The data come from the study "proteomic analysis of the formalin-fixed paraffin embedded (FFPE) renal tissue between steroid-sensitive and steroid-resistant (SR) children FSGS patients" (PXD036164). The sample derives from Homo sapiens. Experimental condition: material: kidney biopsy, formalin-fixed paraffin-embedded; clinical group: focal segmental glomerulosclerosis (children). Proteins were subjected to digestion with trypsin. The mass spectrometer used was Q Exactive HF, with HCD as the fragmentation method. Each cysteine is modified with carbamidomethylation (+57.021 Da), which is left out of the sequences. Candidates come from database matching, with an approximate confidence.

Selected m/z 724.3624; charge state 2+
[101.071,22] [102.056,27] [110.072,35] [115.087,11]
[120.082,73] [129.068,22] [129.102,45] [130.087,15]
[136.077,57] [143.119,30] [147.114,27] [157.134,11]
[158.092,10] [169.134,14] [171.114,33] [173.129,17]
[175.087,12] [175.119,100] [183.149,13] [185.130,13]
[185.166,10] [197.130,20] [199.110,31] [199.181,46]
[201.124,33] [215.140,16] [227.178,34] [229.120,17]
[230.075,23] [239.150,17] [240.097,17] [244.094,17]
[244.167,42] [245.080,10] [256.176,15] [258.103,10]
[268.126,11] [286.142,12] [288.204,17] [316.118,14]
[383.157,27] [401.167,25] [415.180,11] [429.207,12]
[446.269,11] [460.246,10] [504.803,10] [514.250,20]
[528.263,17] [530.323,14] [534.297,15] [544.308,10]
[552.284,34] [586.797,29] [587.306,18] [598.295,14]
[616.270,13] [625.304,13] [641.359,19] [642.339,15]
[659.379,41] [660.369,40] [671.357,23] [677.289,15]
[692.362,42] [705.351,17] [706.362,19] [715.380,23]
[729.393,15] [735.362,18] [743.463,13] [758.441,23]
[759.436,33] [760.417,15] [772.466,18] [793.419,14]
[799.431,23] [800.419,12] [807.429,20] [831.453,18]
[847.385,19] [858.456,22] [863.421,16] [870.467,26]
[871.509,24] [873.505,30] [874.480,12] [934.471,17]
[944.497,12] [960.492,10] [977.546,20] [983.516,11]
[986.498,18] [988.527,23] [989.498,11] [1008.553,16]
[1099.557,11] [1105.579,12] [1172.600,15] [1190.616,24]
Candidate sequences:
1. (fo)-GISDLAQHYLM(ox)R | highly likely
Modified residues: formylation on the N-terminus and oxidation on M11
Molecular formula: C62H98N18O20S
Precursor error: +12.2 ppm
Matched intensity: 22%
Cleavages seen: 8 of 11
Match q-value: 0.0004
Organism: Homo sapiens
What each peak is:
175.119 → y1
598.295 → y4
735.362 → y5
863.421 → y6
934.471 → y7
625.304 → y10^2+
199.110 → b2
286.142 → b3
401.167 → b4
514.250 → b5
158.092 → y1-NH3
268.126 → b3-H2O
383.157 → b4-H2O
171.114 → a2
101.071 → immonium Q
110.072 → immonium H
136.077 → immonium Y